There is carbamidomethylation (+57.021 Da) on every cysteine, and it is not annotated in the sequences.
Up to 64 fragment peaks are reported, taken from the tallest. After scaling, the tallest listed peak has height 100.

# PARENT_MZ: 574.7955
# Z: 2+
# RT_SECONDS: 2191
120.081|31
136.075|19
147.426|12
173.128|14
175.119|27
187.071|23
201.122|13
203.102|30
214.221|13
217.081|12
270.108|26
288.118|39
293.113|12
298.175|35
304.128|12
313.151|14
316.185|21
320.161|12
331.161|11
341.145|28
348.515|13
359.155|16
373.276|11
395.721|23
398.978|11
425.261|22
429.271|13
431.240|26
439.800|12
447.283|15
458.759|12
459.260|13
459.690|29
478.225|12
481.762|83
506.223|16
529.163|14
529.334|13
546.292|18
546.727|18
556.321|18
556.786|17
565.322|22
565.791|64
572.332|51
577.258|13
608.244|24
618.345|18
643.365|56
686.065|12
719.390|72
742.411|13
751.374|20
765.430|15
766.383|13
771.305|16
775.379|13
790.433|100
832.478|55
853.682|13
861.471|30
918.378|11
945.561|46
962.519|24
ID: GETAFAFHLR
Assignment confidence: 99%
Molecular formula: C53H77N15O14; Calculated mass: 1147.5774 Da; Explained intensity: 48%; Observed mass: 1147.576 Da; Order not shown by the fragments: G1-E2, H8-L9
Matched peaks:
* 175.119 = y1
* 425.261 = y3
* 572.332 = y4
* 643.365 = y5
* 790.433 = y6
* 395.721 = y6^2+
* 861.471 = y7
* 431.240 = y7^2+
* 962.519 = y8
* 481.762 = y8^2+
* 187.071 = b2
* 288.118 = b3
* 359.155 = b4
* 506.223 = b5
* 577.258 = b6
* 270.108 = b3-18
* 341.145 = b4-18
* 331.161 = a4
* 478.225 = a5
* 565.791 = precursor-18^2+
* 320.161 = int. TAF
* 120.081 = immonium F

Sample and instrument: Conditions of this sample: run type: standard. The fragments were produced by HCD. Sample: chemically synthesised peptides.